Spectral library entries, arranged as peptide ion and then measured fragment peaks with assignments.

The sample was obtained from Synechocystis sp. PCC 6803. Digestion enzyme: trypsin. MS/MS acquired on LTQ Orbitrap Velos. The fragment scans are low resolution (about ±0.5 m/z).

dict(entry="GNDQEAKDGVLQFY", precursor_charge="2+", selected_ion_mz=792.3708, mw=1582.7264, productMz=[242.28,329.45,330.50,439.30,440.44,457.40,458.31,513.19,514.41,527.28,544.13,545.15,564.41,570.27,571.34,598.22,610.98,615.21,619.56,628.56,629.32,685.10,687.80,693.12,693.80,702.00,702.82,757.50,760.56,774.51,775.36,776.51,783.64,841.46,842.43,858.43,859.46,969.62,970.50,996.42,1014.41,1015.45,1016.48,1040.52,1041.44,1127.51,1128.46,1129.55,1169.55,1238.70,1255.62,1256.51,1257.52,1274.59,1275.66,1860.76,1919.90,1935.88,1942.17,1944.67,1962.45,1974.72,1989.40,1999.12], relInt=[5,29,6,13,5,13,3,7,6,4,7,7,5,21,10,8,6,17,8,27,5,6,11,26,15,100,16,8,9,24,25,10,18,7,3,11,6,16,10,3,60,26,3,16,13,39,31,6,6,4,43,35,14,14,10,21,13,6,7,4,14,4,7,15], ion=["","","","y3-H2O","y3-H2O iso1","","","","","b5-NH3","b5","","b11²⁺","y4","y4 iso1","b6-NH3","","b6","","b12²⁺","","","","","","b13²⁺","","","","","","","p-H2O²⁺","","","b8","b8 iso1","y8","y8 iso1","b10-H2O","b10","b10 iso1","","y9","y9 iso1","b11","b11 iso1","","y10","","b12","b12 iso1","","","","","","","","","","","",""])
Certainty: 0.99

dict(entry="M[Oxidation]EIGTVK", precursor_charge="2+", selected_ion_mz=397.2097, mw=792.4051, productMz=[129.33,147.13,155.15,173.16,182.03,185.13,187.12,213.08,227.26,229.09,240.37,246.32,249.22,259.28,277.32,278.24,281.27,308.34,337.49,338.43,365.67,378.54,379.48,380.40,387.77,388.68,389.50,404.52,490.62,504.44,505.40,517.36,518.37,530.31,565.34,629.40,646.52,647.40], relInt=[1,3,2,1,1,2,1,2,2,1,1,3,3,4,8,3,5,6,8,12,100,13,54,43,16,46,16,12,1,4,1,21,6,1,1,3,4,2], ion=["","y1","","","","","","","","","","y2","a2","","b2","","","","","","","","","","","p-H2O²⁺","","y4","","","","y5","y5 iso1","","","","y6",""])
Certainty: 0.90
Other candidates: IDM[Oxidation]ATVK (0.10)

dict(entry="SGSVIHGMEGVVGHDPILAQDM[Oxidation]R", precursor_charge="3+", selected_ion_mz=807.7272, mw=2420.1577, productMz=[258.35,310.58,322.56,408.45,410.48,444.49,510.89,565.29,568.07,581.29,582.34,606.52,634.86,636.46,638.49,660.33,661.11,674.57,685.54,731.16,732.12,732.99,749.51,775.76,786.75,787.56,791.33,796.84,837.27,889.17,893.30,894.00,895.65,896.54,921.27,922.26,957.73,959.46,960.56,961.57,989.68,990.64,1019.51,1046.31,1047.07,1050.74,1051.48,1052.21,1074.50,1075.55,1130.62,1146.39,1153.57,1154.56,1210.70,1212.69,1269.63,1809.79,1933.34,1965.58,1978.22,1988.23,1997.97,1999.76], relInt=[3,5,6,3,4,3,3,3,3,13,5,7,5,5,5,20,9,19,6,10,100,26,18,16,83,27,18,57,10,11,6,11,11,9,21,23,9,61,31,9,55,24,13,9,9,36,19,8,11,11,3,4,12,8,7,3,3,4,7,21,3,5,6,8], ion=["","","","","","","","y4","","b6","b6 iso1","y10²⁺","y11²⁺","y5","b7","y18³⁺","","b14²⁺","","","b15²⁺","","","","","","","","b17²⁺","","b18²⁺","","","","y17²⁺","","","y8","y8 iso1","","y18²⁺","","","y19²⁺","","b21²⁺","","","y9","","","","b12","b12 iso1","b13","","","","","","","","",""])
Certainty: 0.99